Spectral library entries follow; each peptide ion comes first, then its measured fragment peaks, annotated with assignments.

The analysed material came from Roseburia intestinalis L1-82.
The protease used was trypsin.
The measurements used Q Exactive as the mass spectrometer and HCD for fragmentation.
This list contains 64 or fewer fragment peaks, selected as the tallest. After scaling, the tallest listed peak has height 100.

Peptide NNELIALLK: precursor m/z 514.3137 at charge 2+
72.081(25)
84.045(5) (E-H2O immonium)
84.081(13) (K-NH3 immonium)
86.097(64) (L/I immonium)
87.056(22) (a1+)
88.040(24)
92.137(3)
98.024(2)
102.055(11) (E immonium)
110.072(2)
120.081(9)
129.102(16) (y1-H2O+)
130.086(11) (y1-NH3+)
136.076(5)
142.061(3)
147.113(22) (y1+)
150.988(2)
157.133(3) (int. IA-CO)
167.045(3)
167.081(2)
170.056(2)
175.119(3)
183.149(2)
184.072(16)
185.128(8) (int. IA)
187.071(8)
195.040(10)
197.128(2)
199.180(5) (int. LI-CO)
201.098(4) (a2+)
212.066(18) (b2-NH3+)
215.139(4) (int. EL-CO)
226.082(2) (int. NE-H2O)
227.175(5) (int. LI)
229.093(15) (b2+)
229.154(100)
241.118(4)
242.186(3) (y2-H2O+)
243.134(3) (int. EL)
244.093(3) (int. NE)
260.197(17) (y2+)
282.072(3)
296.087(2)
298.212(13) (int. LIA)
324.082(8)
328.223(2)
341.109(11) (b3-NH3+)
358.135(9) (b3+)
367.161(2)
373.280(9) (y3+)
391.161(2)
409.170(3)
411.296(5) (int. LIAL)
426.198(4)
427.255(4) (int. ELIA)
437.166(2)
440.264(2)
444.317(22) (y4+)
454.193(2) (b4-NH3+)
557.402(21) (y5+)
670.485(14) (y6+)
781.515(2) (y7-H2O+)
799.529(7) (y7+)
923.552(2)
Reliability: confident, 99%

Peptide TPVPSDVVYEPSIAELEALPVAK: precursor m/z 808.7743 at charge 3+
167.081(19) (int. PS-H2O)
169.133(15) (int. PV-CO)
175.119(4)
185.092(18) (int. PS)
185.128(7) (int. IA)
187.144(6)
197.128(17) (int. PV)
200.139(6) (y2-H2O+)
201.087(19) (int. AE)
201.123(7) (y2-NH3+)
211.144(4) (int. LP)
215.139(9) (int. EL-CO)
218.150(29) (y2+)
233.164(4)
243.134(13) (int. EL)
268.165(15) (int. PVA)
270.181(7) (a3+)
280.165(16) (b3-H2O+)
286.176(5)
293.113(13) (int. YE)
296.123(4)
298.176(18) (b3+)
300.118(13) (int. PSD)
314.171(15) (int. DVV)
317.218(4) (y3+)
369.211(9) (int. PSIA)
371.192(7)
381.213(5) (int. PVPS)
399.187(18) (int. VPSD)
414.271(100) (y4+)
425.204(7)
443.213(5) (int. AELE)
470.261(6)
480.247(5)
482.263(4) (b5+)
496.241(4) (int. PVPSD)
498.256(26) (int. PSDVV)
514.251(7)
527.356(16) (y5+)
544.270(4)
597.287(6) (b6+)
598.393(21) (y6+)
661.315(6) (int. PSDVVY)
678.347(5) (b7-H2O+)
683.846(5)
694.377(5)
696.355(12) (b7+)
727.435(27) (y7+)
777.417(6) (b8-H2O+)
779.369(5)
790.359(9)
795.423(28) (b8+)
840.520(19) (y8+)
940.478(4) (b9-H2O+)
941.480(4) (b9-H2O+ 13C)
958.489(14) (b9+)
969.562(17) (y9+)
1040.598(19) (y10+)
1069.519(9) (b10-H2O+)
1087.530(40) (b10+)
1139.539(4)
1253.602(15) (b12-H2O+)
1271.612(7) (b12+)
1337.769(7) (y13+)
Reliability: confident, 99%

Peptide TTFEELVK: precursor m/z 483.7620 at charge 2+
70.066(9)
72.081(25) (V immonium)
74.061(26) (a1+)
84.045(9) (E-H2O immonium)
84.081(15) (K-NH3 immonium)
86.097(38) (L/I immonium)
92.138(2)
101.071(13)
102.055(3) (E immonium)
110.071(4)
112.076(5)
120.081(29) (F immonium)
128.107(5)
129.102(36) (y1-H2O+)
130.086(41) (y1-NH3+)
131.082(2)
136.076(17)
147.113(17) (y1+)
155.118(2)
157.097(12)
159.076(4)
173.128(100)
175.108(28) (a2+)
175.119(2)
185.092(5) (b2-H2O+)
185.165(2)
197.128(2)
199.180(3)
201.123(14)
203.102(12) (b2+)
215.139(2) (int. EL-CO)
221.128(5) (int. TF-CO)
226.119(2)
227.175(2)
233.165(2)
243.134(2) (int. EL)
244.129(2)
246.156(4)
246.181(7) (y2+)
249.123(4) (int. TF)
259.092(2) (int. EE)
272.160(9)
277.118(7) (int. FE)
283.144(2)
298.212(2)
310.176(8)
325.187(2)
343.197(2)
359.265(3) (y3+)
372.177(3) (int. EEL)
381.213(6)
385.245(3)
388.960(3)
406.160(10) (int. FEE)
452.742(5)
456.281(4)
488.308(4) (y4+)
494.296(4)
519.246(5) (int. FEEL)
607.382(2)
617.350(8) (y5+)
764.419(18) (y6+)
765.453(16)
865.463(2) (y7+)
Reliability: confident, 99%

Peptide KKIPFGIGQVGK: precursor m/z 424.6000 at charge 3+
88.040(7)
92.138(6)
101.071(6) (Q immonium)
101.108(8) (a1+)
110.071(9)
115.087(37)
120.081(62) (F immonium)
129.102(100) (b2++)
130.086(20) (y1-NH3+)
136.076(33)
141.102(6)
143.081(6)
143.118(26) (int. GI-CO)
147.113(31) (y1+)
161.092(8)
169.061(5)
171.113(11) (int. GI)
175.119(6)
181.134(6)
186.087(39) (int. GQ)
186.123(14) (y2-H2O+)
197.165(9)
199.180(11)
204.134(54) (y2+)
211.660(15)
217.133(21) (int. PF-CO)
220.173(7)
240.170(7) (b2-NH3+)
242.186(7) (int. KI)
245.128(11) (int. PF)
257.197(6) (b2+)
270.181(6)
275.208(9)
285.156(8) (int. GQV)
285.194(36) (y3-H2O+)
293.707(31)
299.171(6) (int. IGQ)
302.150(13) (int. PFG)
303.202(44) (y3+)
313.704(11)
342.177(9) (int. GQVG)
352.271(6) (b3-H2O+)
353.254(9) (b3-NH3+)
370.247(7)
370.281(12) (b3+)
378.760(20)
385.224(6)
388.292(6)
414.233(7) (y4-NH3+)
427.302(6)
430.244(8)
451.758(6) (y9++)
471.254(6) (y5-NH3+)
488.282(87) (y5+)
501.377(7)
542.804(6)
588.406(8)
601.367(14) (y6+)
616.307(8)
654.395(10) (b6-NH3+)
658.387(47) (y7+)
671.424(13) (b6+)
774.468(6)
805.458(7) (y8+)
Reliability: confident, 99%

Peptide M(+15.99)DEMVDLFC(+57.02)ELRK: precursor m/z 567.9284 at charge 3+
120.081(100) (F immonium)
129.102(33) (y1-H2O+)
130.086(13) (y1-NH3+)
136.076(17)
143.118(99)
147.113(14) (y1+)
159.077(7)
171.113(50)
173.129(8)
175.119(13)
181.061(7)
187.072(9)
187.144(7)
197.129(10)
199.071(11) (b2-CH4SO+)
199.181(7)
201.123(17)
203.122(7)
215.103(7)
217.064(8)
222.992(9)
233.165(9)
242.150(9)
245.077(10)
258.109(9)
263.069(13) (b2+)
282.072(7)
303.215(7) (y2+)
328.114(9) (b3-CH4SO+)
333.176(22)
334.139(12)
338.098(9)
346.143(7) (int. MVD)
353.189(12) (y5++)
392.112(11) (b3+)
405.178(7)
407.215(10)
416.298(18) (y3+)
426.724(7) (y6++)
427.228(8)
446.260(25)
447.224(8)
483.267(10) (y7++)
523.153(7) (b4+)
540.780(14) (y8++)
545.340(23) (y4+)
558.312(23)
559.347(9)
563.816(8)
577.275(14)
590.262(8)
590.315(14) (y9++)
655.835(8) (y10++)
673.250(11) (b6-CH4SO+)
705.370(48) (y5+)
706.420(9)
724.347(6)
737.250(6) (b6+)
777.450(15)
786.336(8) (b7-CH4SO+)
852.439(34) (y6+)
892.474(18)
963.513(42)
1080.553(11) (y8+)
Reliability: confident, 99%

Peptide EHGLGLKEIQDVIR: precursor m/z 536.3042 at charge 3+
120.081(14)
129.066(5)
129.102(52)
143.118(7) (int. GL-CO)
149.045(10)
157.133(4)
159.091(4)
166.061(6)
167.055(24)
171.113(4) (int. GL)
175.119(20) (y1+)
176.082(7)
195.113(5)
196.144(5)
197.128(14)
213.087(4)
214.155(4)
215.139(4)
221.103(26)
223.063(5)
225.123(4)
228.134(11) (int. GLG)
230.113(4)
235.107(6)
239.095(10)
239.113(6) (a2+)
242.186(4) (int. LK)
249.098(33) (b2-H2O+)
250.082(5)
267.109(26) (b2+)
271.176(3) (y2-NH3+)
281.050(11)
288.203(6) (y2+)
299.061(100)
306.119(11) (b3-H2O+)
313.223(5)
322.187(21)
324.130(7) (b3+)
344.976(10)
359.028(13)
387.271(17) (y3+)
391.209(7)
414.722(4)
415.036(26)
419.203(5) (b4-H2O+)
423.726(5) (b8-H2O++)
437.214(4) (b4+)
476.225(13) (b5-H2O+)
493.288(8) (y13+++)
494.235(4) (b5+)
500.793(9) (y8++)
502.298(22) (y4+)
524.624(6)
530.298(5) (precursor-H2O+++)
585.845(6) (y10++)
589.307(5) (b6-H2O+)
607.320(6) (b6+)
613.330(7) (y5-NH3+)
630.357(35) (y5+)
670.898(20) (y12++)
743.441(23) (y6+)
872.483(27) (y7+)
958.474(8)
1000.579(9) (y8+)
Reliability: confident, 99%